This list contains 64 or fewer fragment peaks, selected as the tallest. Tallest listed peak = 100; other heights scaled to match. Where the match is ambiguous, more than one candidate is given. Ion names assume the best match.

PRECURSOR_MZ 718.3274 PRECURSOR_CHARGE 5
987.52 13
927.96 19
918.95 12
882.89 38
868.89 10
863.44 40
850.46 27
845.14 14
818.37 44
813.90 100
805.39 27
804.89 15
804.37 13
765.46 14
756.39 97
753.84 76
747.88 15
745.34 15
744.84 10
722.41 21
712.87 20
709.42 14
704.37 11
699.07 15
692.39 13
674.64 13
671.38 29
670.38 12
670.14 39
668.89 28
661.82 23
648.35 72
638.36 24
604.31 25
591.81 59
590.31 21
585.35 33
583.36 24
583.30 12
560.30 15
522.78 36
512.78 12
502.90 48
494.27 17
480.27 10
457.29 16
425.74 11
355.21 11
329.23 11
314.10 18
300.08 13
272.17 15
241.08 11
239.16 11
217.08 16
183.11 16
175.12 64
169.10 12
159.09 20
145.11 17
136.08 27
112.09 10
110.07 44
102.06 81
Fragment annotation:
ion	m/z
y13++	813.90
y12++	756.39
immonium E	102.06
b12-H3PO4++	753.84
y10++	648.35
y1	175.12
y9++	591.81
b13-H3PO4++	818.37
immonium H	110.07
y14++	863.44
b14-H3PO4++	882.89
b8++	522.78
b4	585.35
y13-NH3++	805.39
immonium Y	136.08
b6	850.46
b9++	604.31
b10++	661.82
b5	722.41
immonium W	159.09
y11++	712.87
y15++	927.96
tag ion	145.11
b7++	494.27
int(SE)	217.08
b3	457.29
y13-H2O++	804.89
y12-NH3++	747.88
y5	709.42
y5-NH3	692.39
b7	987.52
y15-H2O++	918.95
y7++	512.78
y9-NH3++	583.30
y5++	355.21
b2	329.23
b6++	425.74
y11-NH3++	704.37
immonium R-NH3	112.09
Top candidate: [iTRAQ4plex]-ALQQHQHGYDS[Phospho]DEEVDSELGTWEHQLRR - 95%
Modified residues: an iTRAQ 4-plex tag on the N-terminus and phosphorylation on S11
Molecular formula: C146[13C]3H224N46[15N]O55P
Theoretical neutral mass: 3586.5985 Da
Error: +0.6 ppm
Share of listed intensity explained: 73%
Taxon: Mus musculus

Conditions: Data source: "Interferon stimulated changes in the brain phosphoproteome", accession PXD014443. The analysed material came from Mus musculus. Experimental condition: material: primary astrocytes; extract: singly phosphorylated peptides; fraction: 2. Proteolytic enzyme: trypsin. Measurements were performed with Q Exactive as the instrument.